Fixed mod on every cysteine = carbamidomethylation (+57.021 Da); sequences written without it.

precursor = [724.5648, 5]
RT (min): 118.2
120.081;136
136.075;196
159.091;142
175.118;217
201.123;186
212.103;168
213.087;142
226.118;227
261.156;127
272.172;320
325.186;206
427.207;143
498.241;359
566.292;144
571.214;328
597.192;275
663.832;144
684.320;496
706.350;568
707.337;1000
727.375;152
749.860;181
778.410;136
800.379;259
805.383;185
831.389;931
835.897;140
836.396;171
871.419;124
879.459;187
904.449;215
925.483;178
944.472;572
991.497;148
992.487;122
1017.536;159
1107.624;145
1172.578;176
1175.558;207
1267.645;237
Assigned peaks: y1 +R = 175.118, y3 +HD = 427.207, y4 +A = 498.241, y5 +W = 684.320, y6 +F = 831.389, y7 +I = 944.472, y9 +DI = 1172.578, y11 2+ +GP = 663.832, y13 2+ +GD = 749.860, y14 2+ +T = 800.379, y15 2+ +A = 835.897, y16 2+ +A = 871.419, b2 +VT = 201.123, b5 +VEH = 566.292, PD internal = 213.087, PQ internal = 226.118, PQV internal = 325.186, imm(F) = 120.081, imm(W) = 159.091, y15 2+ isotope = 836.396
Peptide call: VTVEHPDKLEEKFPQVAATGDGPDIIFWAHDR with an M+1 precursor
Probability: 60%
Also possible: VTVEHPDKLEEKFPQ[+0.9840]VAATGDGPDIIFWAHDR [25%]
A deamidated peptide is hard to tell from a heavier isotope of the unmodified one.
Species: Escherichia coli; Measured neutral mass: 3617.788 Da (M+1 peak)

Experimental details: This one is from Homo sapiens. Conditions of this sample: material: recombinant DNMT3A1 (1-427) in complex with H3Kc36me2 nucleosomes; treatment: EDC/sulfo-NHS cross-linking; extract: gel bands above DNMT3A1 1-427, tryptic digest. Proteolytic enzyme: trypsin. The spectra were recorded on Orbitrap Fusion Lumos.